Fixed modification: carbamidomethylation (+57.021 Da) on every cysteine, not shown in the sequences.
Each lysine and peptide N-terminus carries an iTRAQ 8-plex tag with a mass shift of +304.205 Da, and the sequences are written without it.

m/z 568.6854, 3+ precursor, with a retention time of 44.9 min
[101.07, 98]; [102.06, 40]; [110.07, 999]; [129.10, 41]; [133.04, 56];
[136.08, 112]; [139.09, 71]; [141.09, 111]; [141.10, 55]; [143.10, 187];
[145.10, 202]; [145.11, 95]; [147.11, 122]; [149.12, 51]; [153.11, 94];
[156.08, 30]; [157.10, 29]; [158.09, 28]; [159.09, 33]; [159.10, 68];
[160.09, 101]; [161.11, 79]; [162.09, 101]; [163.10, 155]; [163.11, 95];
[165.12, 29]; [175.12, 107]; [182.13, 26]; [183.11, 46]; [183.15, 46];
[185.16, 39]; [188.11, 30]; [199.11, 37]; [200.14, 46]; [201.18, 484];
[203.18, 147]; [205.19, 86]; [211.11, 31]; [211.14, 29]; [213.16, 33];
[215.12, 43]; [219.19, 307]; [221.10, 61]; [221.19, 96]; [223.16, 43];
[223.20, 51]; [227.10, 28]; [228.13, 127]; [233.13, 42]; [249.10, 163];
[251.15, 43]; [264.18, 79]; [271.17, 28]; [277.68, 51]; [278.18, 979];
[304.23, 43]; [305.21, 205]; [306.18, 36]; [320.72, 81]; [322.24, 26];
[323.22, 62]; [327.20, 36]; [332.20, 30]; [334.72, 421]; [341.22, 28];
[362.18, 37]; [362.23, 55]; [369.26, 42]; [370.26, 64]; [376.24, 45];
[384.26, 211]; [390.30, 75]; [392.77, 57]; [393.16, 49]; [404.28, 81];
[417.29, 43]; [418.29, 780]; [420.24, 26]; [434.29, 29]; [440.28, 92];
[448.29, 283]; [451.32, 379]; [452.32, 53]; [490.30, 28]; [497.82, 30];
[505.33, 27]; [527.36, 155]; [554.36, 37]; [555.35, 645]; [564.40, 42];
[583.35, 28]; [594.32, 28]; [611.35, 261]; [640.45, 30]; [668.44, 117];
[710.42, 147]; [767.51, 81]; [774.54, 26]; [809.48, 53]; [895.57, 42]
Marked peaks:
| m/z | ion |
|---|---|
| 101.07 | immonium Q |
| 110.07 | immonium H |
| 133.04 | immonium C(cam) |
| 185.16 | internal-IV-CO |
| 200.14 | internal-VQ-CO |
| 213.16 | internal-IV |
| 223.16 | internal-HI-CO |
| 228.13 | internal-VQ |
| 251.15 | internal-HI |
| 278.18 | b2 2+ |
| 305.21 | whole tag |
| 306.18 | y2 2+ |
| 327.20 | internal-VQV |
| 334.72 | b3 2+ |
| 341.22 | internal-IVQ |
| 384.26 | b4 2+ |
| 390.30 | a1 |
| 418.29 | b1 |
| 434.29 | y1-NH3 |
| 448.29 | b5 2+ |
| 451.32 | y1 |
| 497.82 | b6 2+ |
| 527.36 | a2 |
| 555.35 | b2 |
| 594.32 | y2-NH3 |
| 611.35 | y2 |
| 640.45 | a3 |
| 668.44 | b3 |
| 710.42 | y3 |
| 767.51 | b4 |
| 809.48 | y4 |
| 895.57 | b5 |
Match: LHIVQVVCK
ID confidence: very high, 99%
Alternatives: -
Precursor mass error: -2.0 ppm
Intensity explained: 57%
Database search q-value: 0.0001
Protein: Chloride intracellular channel protein 1 (CLIC1, O00299)
Protein's organism: Homo sapiens
Neutral mass: 1703.034 Da
Order not fixed by the main ion series: none

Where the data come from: The sample was obtained from Homo sapiens. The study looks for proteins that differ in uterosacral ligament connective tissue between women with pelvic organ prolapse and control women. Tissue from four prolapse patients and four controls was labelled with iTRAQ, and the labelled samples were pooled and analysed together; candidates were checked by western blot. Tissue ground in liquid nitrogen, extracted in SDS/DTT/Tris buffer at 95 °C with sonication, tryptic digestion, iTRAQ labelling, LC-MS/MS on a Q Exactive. The sample: material: uterosacral ligament connective tissue. The enzyme used for digestion was trypsin. Recorded on Q Exactive.